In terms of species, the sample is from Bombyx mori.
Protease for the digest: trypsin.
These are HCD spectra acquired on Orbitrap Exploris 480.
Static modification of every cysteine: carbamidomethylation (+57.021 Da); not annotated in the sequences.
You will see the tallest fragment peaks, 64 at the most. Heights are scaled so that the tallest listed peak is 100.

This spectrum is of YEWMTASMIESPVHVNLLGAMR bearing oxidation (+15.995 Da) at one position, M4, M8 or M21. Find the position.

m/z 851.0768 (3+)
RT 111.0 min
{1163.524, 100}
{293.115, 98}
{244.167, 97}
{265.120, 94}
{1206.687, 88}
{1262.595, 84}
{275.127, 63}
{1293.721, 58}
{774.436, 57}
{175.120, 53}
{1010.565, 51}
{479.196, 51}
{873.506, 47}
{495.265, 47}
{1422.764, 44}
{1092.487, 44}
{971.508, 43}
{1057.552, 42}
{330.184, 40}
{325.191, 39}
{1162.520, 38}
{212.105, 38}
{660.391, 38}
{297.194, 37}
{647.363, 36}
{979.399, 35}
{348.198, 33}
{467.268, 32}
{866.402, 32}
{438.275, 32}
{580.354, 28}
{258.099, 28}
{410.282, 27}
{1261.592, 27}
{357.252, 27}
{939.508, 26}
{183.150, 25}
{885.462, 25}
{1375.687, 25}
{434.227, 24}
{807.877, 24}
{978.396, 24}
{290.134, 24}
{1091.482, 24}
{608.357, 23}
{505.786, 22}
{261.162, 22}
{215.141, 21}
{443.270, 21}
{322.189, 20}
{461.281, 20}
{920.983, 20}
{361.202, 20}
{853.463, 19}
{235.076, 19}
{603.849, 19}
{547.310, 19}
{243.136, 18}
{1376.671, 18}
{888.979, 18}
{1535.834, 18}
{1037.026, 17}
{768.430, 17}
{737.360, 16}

What is seen for y16^2 at 885.462, y17^2 at 920.983 and y18^2 at 971.508 fits M8 and does not fit M4. y7 at 774.436, y11 at 1206.687 and y12 at 1293.721: consistent with M8, not with M21. The modification resides on M8; written in full, YEWMTASM[+15.9949]IESPVHVNLLGAMR.

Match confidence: 90%
Identified fragments:
* 293.115 = b2
* 265.120 = a2
* 1206.687 = y11
* 1293.721 = y12
* 774.436 = y7
* 175.120 = y1
* 1010.565 = y9
* 479.196 = b3
* 873.506 = y8
* 1422.764 = y13
* 971.508 = y18^2
* 660.391 = y6
* 647.363 = y12^2
* 939.508 = y18-64^2
* 885.462 = y16^2
* 434.227 = y4
* 505.786 = y9^2
* 215.141 = int. IE-28
* 322.189 = y6-17^2
* 920.983 = y17^2
* 853.463 = y16-64^2
* 235.076 = int. SM[+15.9949]
* 603.849 = y11^2
* 547.310 = y5
* 243.136 = int. IE
* 888.979 = y17-64^2
* 1037.026 = y19^2
* 768.430 = y14^2